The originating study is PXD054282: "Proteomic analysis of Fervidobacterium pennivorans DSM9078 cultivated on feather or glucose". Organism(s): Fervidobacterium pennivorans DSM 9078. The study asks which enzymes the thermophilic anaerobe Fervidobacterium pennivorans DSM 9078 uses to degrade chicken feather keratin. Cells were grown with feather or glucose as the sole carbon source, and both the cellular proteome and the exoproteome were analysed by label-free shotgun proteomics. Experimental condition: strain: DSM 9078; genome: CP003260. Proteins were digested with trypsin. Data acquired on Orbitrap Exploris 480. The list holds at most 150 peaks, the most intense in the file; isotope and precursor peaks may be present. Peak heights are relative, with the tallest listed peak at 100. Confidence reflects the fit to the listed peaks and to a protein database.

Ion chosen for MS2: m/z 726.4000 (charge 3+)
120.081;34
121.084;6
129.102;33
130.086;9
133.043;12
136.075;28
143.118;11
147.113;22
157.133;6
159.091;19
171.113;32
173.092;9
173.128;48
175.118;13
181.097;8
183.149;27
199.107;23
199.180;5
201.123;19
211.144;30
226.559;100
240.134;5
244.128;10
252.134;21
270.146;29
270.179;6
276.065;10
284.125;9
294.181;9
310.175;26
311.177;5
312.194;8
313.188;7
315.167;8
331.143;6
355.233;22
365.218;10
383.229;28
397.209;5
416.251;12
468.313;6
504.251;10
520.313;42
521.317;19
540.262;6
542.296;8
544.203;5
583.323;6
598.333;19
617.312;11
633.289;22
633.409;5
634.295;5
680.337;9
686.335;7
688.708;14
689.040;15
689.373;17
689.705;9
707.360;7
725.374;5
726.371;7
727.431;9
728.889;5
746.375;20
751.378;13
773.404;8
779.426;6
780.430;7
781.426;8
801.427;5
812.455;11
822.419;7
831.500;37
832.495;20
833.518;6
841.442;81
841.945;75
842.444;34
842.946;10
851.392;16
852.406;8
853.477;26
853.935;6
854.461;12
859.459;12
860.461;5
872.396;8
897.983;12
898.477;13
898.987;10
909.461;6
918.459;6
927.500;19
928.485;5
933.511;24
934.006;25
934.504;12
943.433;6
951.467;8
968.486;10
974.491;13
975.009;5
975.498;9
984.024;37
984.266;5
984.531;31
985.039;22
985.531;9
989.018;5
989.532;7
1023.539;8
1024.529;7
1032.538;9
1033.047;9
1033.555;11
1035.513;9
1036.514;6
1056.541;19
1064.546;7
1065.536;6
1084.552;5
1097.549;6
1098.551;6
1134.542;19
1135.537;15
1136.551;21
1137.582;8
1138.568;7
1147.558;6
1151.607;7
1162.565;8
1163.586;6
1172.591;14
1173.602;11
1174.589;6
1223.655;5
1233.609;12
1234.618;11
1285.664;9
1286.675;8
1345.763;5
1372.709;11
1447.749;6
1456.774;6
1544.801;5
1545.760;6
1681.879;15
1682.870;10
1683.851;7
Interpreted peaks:
- y1 +K, 147.113
- y2 +Y, 310.175
- y4 +PL, 520.313
- y7 +PTL, 831.500
- y7++, 416.251
- y10 +GFD[Cation:Na], 1172.591
- y11 +L, 1285.664
- y15, 1681.879
- y15++, 841.442
- y16++ +L, 897.983
- y17++ +A, 933.511
- y18++ +T, 984.024
- y19++ +P, 1032.538
- y19+++, 688.708
- b2 +IP, 211.144
- b3 +T, 312.194
- b4 +A, 383.229
- b8, 779.426
- b15, 1544.801
- y1-H2O, 129.102
- y1-NH3, 130.086
- y8-NH3, 951.467
- y9-H2O, 1097.549
- y9-NH3, 1098.551
- y18-H2O++, 975.009
- y19-H2O++, 1023.539
- b3-H2O, 294.181
- b4-H2O, 365.218
- a2, 183.149
- a4, 355.233
- int PTA-H2O, 252.134
- int PTA, 270.146
- int PEG, 284.125
- int LPEG, 397.209
- imm(F), 120.081
- imm(Y), 136.075
- imm(F) M+1, 121.084
- y2 M+1, 311.177
- y4 M+1, 521.317
- y19+++ M+1, 689.040
- y19+++ M+2, 689.373
- y19+++ M+3, 689.705
- y15++ M+1, 841.945
- y15++ M+2, 842.444
- y15++ M+3, 842.946
- y16++ M+1, 898.477
- y17++ M+1, 934.006
- y17++ M+2, 934.504
- y18++ M+1, 984.531
- y18++ M+2, 985.039
- y19++ M+1, 1033.047
- y19++ M+2, 1033.555
- y10 M+1, 1173.602
- y11 M+1, 1286.675
- y15 M+1, 1682.870
Interpretation: IPTALPEGLLGFDPTLPLYK and a sodium ion in place of a proton (+21.982 Da), position not fixed by the fragments
Estimated probability: 0.90
From protein: ABC-type dipeptide transport system, periplasmic component (Ferpe_0761, H9UBI5)
Protein positions: 398-417
Observed mass: 2176.178 Da